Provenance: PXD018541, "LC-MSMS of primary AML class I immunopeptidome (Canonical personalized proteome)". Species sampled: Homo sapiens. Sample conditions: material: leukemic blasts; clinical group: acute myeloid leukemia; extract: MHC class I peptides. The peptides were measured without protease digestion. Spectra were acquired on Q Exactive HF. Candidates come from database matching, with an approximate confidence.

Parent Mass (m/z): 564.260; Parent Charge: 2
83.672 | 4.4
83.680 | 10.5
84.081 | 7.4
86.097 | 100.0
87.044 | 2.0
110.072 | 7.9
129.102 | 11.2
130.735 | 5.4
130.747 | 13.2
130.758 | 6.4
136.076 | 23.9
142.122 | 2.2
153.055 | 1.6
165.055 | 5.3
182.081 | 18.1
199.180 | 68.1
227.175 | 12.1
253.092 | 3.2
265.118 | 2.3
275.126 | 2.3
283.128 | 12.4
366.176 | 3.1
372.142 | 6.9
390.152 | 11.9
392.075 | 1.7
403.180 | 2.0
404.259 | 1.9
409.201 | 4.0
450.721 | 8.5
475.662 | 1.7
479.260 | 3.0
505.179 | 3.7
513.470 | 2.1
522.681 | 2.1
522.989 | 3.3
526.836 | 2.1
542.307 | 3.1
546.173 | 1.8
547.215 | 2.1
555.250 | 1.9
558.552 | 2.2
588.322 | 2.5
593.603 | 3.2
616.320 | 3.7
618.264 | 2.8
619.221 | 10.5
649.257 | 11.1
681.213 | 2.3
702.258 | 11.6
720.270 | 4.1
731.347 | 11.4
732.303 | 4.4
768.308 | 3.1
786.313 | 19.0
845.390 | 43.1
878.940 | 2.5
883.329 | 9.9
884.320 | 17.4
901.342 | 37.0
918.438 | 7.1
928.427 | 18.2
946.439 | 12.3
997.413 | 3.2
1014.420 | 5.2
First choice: IIDHHDNTY
Posterior probability: 99%
Bonds covered: 8 of 8
From protein: Filamin-A (FLNA, P21333)
Neutral mass: 1126.505 Da
Order taken from the database: none
Labelled peaks:
  182.08 y1
  283.13 y2
  649.26 y5
  786.31 y6
  901.34 y7
  1014.42 y8
  227.18 b2
  479.26 b4
  616.32 b5
  731.35 b6
  366.18 b6^2
  845.39 b7
  946.44 b8
  265.12 y2-H2O
  768.31 y6-H2O
  883.33 y7-H2O
  884.32 y7-NH3
  928.43 b8-H2O
  199.18 a2
  588.32 a5
  918.44 a8
  555.25 prec-H2O^2
  253.09 internal DH
  275.13 internal HH
  390.15 internal DHH
  505.18 internal DHHD
  86.10 immonium L/I
  110.07 immonium H
  136.08 immonium Y